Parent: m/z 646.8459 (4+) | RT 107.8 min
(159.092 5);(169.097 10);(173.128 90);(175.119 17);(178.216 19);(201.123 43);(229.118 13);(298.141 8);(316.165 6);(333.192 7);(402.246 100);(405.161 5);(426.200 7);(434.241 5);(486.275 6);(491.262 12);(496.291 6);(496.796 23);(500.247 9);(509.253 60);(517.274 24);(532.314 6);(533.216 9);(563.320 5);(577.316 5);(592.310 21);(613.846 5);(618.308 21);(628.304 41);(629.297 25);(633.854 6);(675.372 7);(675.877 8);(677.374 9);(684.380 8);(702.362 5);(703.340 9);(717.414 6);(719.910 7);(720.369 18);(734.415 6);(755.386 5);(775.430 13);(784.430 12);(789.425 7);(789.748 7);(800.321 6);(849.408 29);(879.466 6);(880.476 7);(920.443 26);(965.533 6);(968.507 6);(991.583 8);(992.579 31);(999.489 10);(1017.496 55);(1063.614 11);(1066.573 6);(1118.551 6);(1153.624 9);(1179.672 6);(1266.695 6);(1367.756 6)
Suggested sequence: SISTSLEHKVSALLTPAEQTGTWK - 0.98
Formula: C114H186N30O38 | Theoretical neutral mass: 2583.3544 Da | Cleavages seen: 12 of 23
Ion assignments:
(159.092 5) (immonium W);(169.097 10) (int. PA);(173.128 90) (a2);(175.119 17) (n/a);(178.216 19) (n/a);(201.123 43) (b2);(229.118 13) (n/a);(298.141 8) (int. PAE);(316.165 6) (y2-NH3);(333.192 7) (y2);(402.246 100) (n/a);(405.161 5) (n/a);(426.200 7) (int. PAEQ);(434.241 5) (y3);(486.275 6) (n/a);(491.262 12) (y4);(496.291 6) (n/a);(496.796 23) (n/a);(500.247 9) (y9-H2O^2+);(509.253 60) (y9^2+);(517.274 24) (n/a);(532.314 6) (n/a);(533.216 9) (n/a);(563.320 5) (n/a);(577.316 5) (y16^3+);(592.310 21) (y5);(613.846 5) (n/a);(618.308 21) (n/a);(628.304 41) (n/a);(629.297 25) (n/a);(633.854 6) (n/a);(675.372 7) (n/a);(675.877 8) (n/a);(677.374 9) (b13^2+);(684.380 8) (n/a);(702.362 5) (y6-H2O);(703.340 9) (y6-NH3);(717.414 6) (n/a);(719.910 7) (n/a);(720.369 18) (y6);(734.415 6) (n/a);(755.386 5) (n/a);(775.430 13) (b15-H2O^2+);(784.430 12) (b15^2+);(789.425 7) (n/a);(789.748 7) (n/a);(800.321 6) (n/a);(849.408 29) (y7);(879.466 6) (n/a);(880.476 7) (n/a);(920.443 26) (y8);(965.533 6) (n/a);(968.507 6) (n/a);(991.583 8) (n/a);(992.579 31) (n/a);(999.489 10) (y9-H2O);(1017.496 55) (y9);(1063.614 11) (n/a);(1066.573 6) (n/a);(1118.551 6) (y10);(1153.624 9) (n/a);(1179.672 6) (n/a);(1266.695 6) (n/a);(1367.756 6) (n/a)

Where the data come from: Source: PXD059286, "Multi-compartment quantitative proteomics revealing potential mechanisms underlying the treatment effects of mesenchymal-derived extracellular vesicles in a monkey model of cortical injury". Sample: Macaca mulatta. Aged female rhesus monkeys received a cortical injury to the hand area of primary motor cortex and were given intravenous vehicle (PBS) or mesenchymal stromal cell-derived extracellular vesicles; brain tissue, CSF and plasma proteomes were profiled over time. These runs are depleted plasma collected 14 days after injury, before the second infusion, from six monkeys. Conditions of this sample: material: depleted plasma; health: cortical injury of primary motor cortex; time: 14 days after injury (before second infusion). Enzymatic digestion was performed using trypsin. Spectra were acquired by HCD fragmentation; the instrument was Orbitrap Fusion Lumos.